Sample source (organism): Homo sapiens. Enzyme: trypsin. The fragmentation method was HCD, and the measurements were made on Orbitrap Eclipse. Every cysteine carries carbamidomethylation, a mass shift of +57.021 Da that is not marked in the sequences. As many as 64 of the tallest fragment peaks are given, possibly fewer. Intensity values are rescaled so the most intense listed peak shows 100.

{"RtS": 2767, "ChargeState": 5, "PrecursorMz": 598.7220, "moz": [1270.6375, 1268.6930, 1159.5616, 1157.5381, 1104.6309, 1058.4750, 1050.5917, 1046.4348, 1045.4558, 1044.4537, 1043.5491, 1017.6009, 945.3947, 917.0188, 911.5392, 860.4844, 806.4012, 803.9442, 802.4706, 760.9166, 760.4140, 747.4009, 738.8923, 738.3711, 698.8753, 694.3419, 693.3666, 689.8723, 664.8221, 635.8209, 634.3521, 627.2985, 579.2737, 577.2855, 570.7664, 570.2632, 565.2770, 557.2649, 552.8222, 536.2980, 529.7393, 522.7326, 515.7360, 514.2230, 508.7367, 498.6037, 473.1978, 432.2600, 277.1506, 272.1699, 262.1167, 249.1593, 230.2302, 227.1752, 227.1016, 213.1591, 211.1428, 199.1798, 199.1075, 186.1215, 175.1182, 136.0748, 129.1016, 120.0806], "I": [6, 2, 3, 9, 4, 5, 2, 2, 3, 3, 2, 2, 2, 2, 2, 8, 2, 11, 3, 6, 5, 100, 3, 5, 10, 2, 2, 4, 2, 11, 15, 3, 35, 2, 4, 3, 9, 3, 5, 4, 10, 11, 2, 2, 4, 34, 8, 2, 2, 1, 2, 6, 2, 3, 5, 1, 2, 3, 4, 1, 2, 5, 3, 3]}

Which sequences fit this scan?
LPTSHTCFNVLLLPEYSSKEKLKER (near certain)

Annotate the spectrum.
y1 +R at 175.12; y3 +KE at 432.26; y6 +EKL at 802.47; y8 +SK at 1017.60; y9 +S at 1104.63; y9^2 at 552.82; y10^2 +Y at 634.35; y11^2 +E at 698.88; y12^2 +P at 747.40; y12^3 at 498.60; y13^2 +L at 803.94; y13^3 at 536.30; y14^2 +L at 860.48; y15^2 +L at 917.02; b2 +LP at 211.14; b9 at 1058.48; b9^2 at 529.74; b10 +V at 1157.54; b10^2 at 579.27; b11 +L at 1270.64; b11^2 at 635.82; y11-18^2 at 689.87; y12-17^2 at 738.89; b10-18^2 at 570.26; b10-17^2 at 570.77; b11-17^2 at 627.30; internal-PT at 199.11; internal-LL-28 at 199.18; internal-VL at 213.16; internal-PE at 227.10; internal-LL at 227.18; internal-FN at 262.12; imm(F) at 120.08; imm(Y) at 136.07

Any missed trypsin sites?
3 found, after K19, K21 and K23.

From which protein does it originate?
Ubiquitin-protein ligase E3A (UBE3A, Q05086), residues 837 to 861.

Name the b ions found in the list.
b2, b9, b10 and b11.

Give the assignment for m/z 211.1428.
The peak at m/z 211.1428 is the ion b2, which here means the first 2 residues (LP), charge 1+.